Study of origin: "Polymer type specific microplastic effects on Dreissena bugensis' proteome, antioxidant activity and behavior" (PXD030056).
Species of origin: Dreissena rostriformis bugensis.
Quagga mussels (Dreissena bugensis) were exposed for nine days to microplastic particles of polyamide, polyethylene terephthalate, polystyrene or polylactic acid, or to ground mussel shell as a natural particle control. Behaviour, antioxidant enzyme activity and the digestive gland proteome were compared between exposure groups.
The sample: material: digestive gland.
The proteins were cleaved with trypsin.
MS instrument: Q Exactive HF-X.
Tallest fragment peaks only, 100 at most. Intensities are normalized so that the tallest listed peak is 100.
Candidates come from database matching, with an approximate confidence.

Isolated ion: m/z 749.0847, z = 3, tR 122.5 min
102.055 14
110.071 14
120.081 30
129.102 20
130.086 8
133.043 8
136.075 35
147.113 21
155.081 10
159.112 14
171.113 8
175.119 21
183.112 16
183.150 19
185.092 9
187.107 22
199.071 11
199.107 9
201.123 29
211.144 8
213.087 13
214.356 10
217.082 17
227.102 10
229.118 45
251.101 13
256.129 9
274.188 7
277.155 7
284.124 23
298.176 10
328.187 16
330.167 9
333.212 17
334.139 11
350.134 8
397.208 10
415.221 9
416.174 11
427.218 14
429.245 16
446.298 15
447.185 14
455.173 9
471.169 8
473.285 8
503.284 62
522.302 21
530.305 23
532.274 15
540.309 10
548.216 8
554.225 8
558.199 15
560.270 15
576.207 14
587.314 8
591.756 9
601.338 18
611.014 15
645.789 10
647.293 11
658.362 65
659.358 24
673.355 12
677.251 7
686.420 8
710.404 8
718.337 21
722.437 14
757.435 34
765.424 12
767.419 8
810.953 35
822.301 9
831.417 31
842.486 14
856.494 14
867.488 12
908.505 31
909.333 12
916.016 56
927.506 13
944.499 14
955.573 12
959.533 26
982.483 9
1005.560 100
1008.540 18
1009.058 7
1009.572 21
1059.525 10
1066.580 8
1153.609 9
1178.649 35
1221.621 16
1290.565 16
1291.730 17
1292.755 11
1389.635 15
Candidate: LDVSPISEIIGIKDKDTFVR
ID confidence: 99%
Molecular formula: C101H169N25O32 | Matched intensity: 27% | Precursor neutral mass: 2244.232 Da
Peak identities: 102.055 imm. E, 120.081 imm. F, 175.119 y(1), 201.123 a(2), 229.118 b(2), 274.188 y(2), 298.176 int. SPI, 328.187 b(3), 330.167 int. ISE, 397.208 b(4)-H2O, 415.221 b(4), 427.218 int. PISE, 522.302 y(4), 765.424 y(6), 810.953 y(14)++, 867.488 y(15)++, 916.016 y(16)++, 959.533 y(17)++, 1008.540 y(8), 1009.058 y(18)++, 1066.580 y(19)++, 1178.649 y(10), 1291.730 y(11)
Further peaks fit a co-eluting peptide: FGSFDILADEEVR, charge 2, m/z 749.36; its peaks: 532.274 y(4), 554.225 b(5), 647.293 y(5), 718.337 y(6), 831.417 y(7), 944.499 y(8), 1059.525 y(9)